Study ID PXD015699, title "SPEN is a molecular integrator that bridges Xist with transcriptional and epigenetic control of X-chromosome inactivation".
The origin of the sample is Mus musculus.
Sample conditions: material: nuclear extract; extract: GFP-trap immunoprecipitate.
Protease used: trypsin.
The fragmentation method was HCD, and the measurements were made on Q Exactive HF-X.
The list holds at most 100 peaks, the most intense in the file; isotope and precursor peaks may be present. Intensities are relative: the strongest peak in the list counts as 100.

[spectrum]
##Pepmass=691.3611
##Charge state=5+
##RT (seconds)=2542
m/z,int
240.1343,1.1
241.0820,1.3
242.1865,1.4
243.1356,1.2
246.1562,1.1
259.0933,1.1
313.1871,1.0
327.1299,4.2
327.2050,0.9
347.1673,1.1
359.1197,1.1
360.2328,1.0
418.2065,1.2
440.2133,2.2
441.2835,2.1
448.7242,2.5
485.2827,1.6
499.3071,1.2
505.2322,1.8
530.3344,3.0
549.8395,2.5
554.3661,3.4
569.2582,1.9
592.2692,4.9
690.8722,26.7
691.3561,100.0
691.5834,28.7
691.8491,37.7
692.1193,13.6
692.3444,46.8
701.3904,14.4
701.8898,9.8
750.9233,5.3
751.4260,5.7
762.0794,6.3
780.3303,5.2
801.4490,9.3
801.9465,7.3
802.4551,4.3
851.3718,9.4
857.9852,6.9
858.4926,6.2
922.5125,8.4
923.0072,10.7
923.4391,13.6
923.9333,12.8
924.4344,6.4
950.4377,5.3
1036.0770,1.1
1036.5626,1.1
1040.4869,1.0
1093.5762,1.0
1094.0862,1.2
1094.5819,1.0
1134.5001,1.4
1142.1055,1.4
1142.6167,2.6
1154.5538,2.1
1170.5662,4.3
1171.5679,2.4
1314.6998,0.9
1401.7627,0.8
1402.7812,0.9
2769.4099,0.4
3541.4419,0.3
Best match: LKQAIEEEGGDPDNIELTVSTDTPNKKPTKGK, probability 0.90
PTMs: none
Theoretical neutral mass: 3451.7682 Da
Error: +0.3 ppm
Share of listed intensity explained: 28%
Source protein: SAFB-like transcription modulator (Sltm, Q8CH25)
Residues: 52-83
Stretches of unproven order: L1-K2, Q3-A4, E6-D11, N14-I15, S20-D22, P24-K27, P28-K32
Fragment assignments: 241.0820 (int. EE-18), 242.1865 (b2), 243.1356 (int. IE), 259.0933 (int. EE), 313.1871 (int. QAI), 327.1299 (int. PDN), 327.2050 (int. KPT), 359.1197 (int. EGGD), 440.2133 (int. PDNI), 441.2835 (b4), 499.3071 (y9^2+), 530.3344 (y5), 549.8395 (y10^2+), 554.3661 (b5), 569.2582 (int. PDNIE), 701.3904 (y13^2+), 701.8898 (y13^2+ M+1), 750.9233 (y14^2+), 751.4260 (y14^2+ M+1), 801.4490 (y15^2+), 801.9465 (y15^2+ M+1), 802.4551 (y15^2+ M+2), 857.9852 (y16^2+), 858.4926 (y16^2+ M+1), 922.5125 (y17^2+), 923.0072 (y17^2+ M+1), 1036.0770 (y19^2+), 1093.5762 (y20^2+), 1094.0862 (y20^2+ M+1), 1094.5819 (y20^2+ M+2), 1142.1055 (y21^2+), 1142.6167 (y21^2+ M+1), 1170.5662 (b11), 1171.5679 (b11 M+1), 1401.7627 (y13)